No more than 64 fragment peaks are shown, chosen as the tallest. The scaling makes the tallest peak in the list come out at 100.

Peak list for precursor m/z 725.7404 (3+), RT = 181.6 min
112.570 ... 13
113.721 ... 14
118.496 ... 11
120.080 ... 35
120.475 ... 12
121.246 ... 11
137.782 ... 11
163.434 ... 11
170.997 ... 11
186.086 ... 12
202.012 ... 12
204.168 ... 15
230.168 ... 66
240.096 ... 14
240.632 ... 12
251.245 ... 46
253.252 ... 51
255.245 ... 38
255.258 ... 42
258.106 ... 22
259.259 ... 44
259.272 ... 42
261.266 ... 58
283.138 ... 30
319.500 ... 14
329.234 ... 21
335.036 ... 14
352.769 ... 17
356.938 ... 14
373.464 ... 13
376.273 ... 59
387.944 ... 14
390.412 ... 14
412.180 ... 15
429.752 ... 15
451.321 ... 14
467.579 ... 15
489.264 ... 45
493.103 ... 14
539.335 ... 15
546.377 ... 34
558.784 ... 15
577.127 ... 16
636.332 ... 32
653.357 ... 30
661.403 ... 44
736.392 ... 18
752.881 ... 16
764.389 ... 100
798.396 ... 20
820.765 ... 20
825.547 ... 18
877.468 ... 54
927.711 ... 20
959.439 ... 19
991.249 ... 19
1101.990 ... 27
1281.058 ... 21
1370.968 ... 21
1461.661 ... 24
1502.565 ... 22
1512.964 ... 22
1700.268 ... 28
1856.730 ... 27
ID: (tmt)-VC(cam)FQLPGQELIDGLK(tmt)
ID confidence: high
Monoisotopic mass: 2174.2175 Da
Error: -8.3 ppm
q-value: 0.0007
Observed mass: 2174.199 Da
Order taken from the database: P6-I11, G13-L14
Peak identities:
m/z 764.389: b4
m/z 230.168: cleaved tag
m/z 376.273: y1
m/z 877.468: b5
m/z 489.264: b2
m/z 661.403: y4
m/z 120.080: immonium F
m/z 546.377: y3
m/z 636.332: b3
m/z 283.138: int PGQ
m/z 329.234: b1
m/z 736.392: a4
m/z 412.180: int PGQE

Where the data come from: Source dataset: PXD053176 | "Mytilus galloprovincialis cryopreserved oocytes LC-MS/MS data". Sample from Mytilus galloprovincialis. Cleavage enzyme: trypsin. Spectra from LTQ Orbitrap Elite.